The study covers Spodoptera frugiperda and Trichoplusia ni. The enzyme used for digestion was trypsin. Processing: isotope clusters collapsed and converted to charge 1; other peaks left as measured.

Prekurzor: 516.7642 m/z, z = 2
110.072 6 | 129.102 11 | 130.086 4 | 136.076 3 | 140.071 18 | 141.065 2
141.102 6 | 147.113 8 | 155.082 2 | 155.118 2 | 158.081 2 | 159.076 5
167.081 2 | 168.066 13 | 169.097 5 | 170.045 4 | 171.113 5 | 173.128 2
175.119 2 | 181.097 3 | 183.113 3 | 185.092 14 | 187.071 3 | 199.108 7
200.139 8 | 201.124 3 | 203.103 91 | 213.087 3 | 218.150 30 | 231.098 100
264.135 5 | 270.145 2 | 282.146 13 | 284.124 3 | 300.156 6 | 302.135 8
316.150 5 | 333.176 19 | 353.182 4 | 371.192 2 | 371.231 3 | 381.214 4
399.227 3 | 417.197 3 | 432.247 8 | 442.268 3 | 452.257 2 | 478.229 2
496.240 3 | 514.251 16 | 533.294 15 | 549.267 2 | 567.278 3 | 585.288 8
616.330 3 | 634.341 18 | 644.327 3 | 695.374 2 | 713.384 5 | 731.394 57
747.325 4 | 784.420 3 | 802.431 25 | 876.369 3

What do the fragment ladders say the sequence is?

The precursor m/z of 516.7642 at charge 2+ translates to a neutral mass of 1031.514 Da.

y series from the C-terminal end, starting value H2O + H+ (19.018):
y1 147.113: +128.095 = K
y2 218.150: +71.037 = A
y3 333.176: +115.026 = D
y4 432.247: +99.071 = V
y5 533.294: +101.047 = T
y6 634.341: +101.047 = T
y7 731.394: +97.053 = P
y8 802.431: +71.037 = A
From: last y ion; to: whole peptide (MH+); difference: 230.09 = maybe E + T, or M + V; order not shown

b ions, from the N-terminus, starting at a proton (1.007):
b2 231.098: +230.091 = maybe E + T, or M + V; order not shown
b3 302.135: +71.037 = A

Together the steps give [230.091 Da]APTTVDAK, with each open stretch written as its mass.

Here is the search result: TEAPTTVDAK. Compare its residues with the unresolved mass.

230.091 = TE (calculated 230.090)
Total: 1031.514 Da calculated, 1031.514 Da from the precursor.

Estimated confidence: 99%
Peak assignments:
- y1, 147.113
- y2, 218.150
- y3, 333.176
- y4, 432.247
- y5, 533.294
- y6, 634.341
- y7, 731.394
- y8, 802.431
- b2, 231.098
- b3, 302.135
- y1-H2O, 129.102
- y1-NH3, 130.086
- y2-H2O, 200.139
- y2-NH3, 201.124
- y3-NH3, 316.150
- y6-H2O, 616.330
- y7-H2O, 713.384
- y8-H2O, 784.420
- b2-H2O, 213.087
- b3-H2O, 284.124
- a2, 203.103
- internal-AP-CO, 141.102
- internal-DA-CO, 159.076
- internal-AP, 169.097
- internal-PT-CO, 171.113
- internal-PT-H2O, 181.097
- internal-DA, 187.071
- internal-PT, 199.108
- internal-APT, 270.145
- internal-PTT-H2O, 282.146
- internal-PTT, 300.156
- internal-APTT, 371.192
- internal-PTTV, 399.227
- internal-TTVD, 417.197
- internal-PTTVD, 514.251
- internal-PTTVDA, 585.288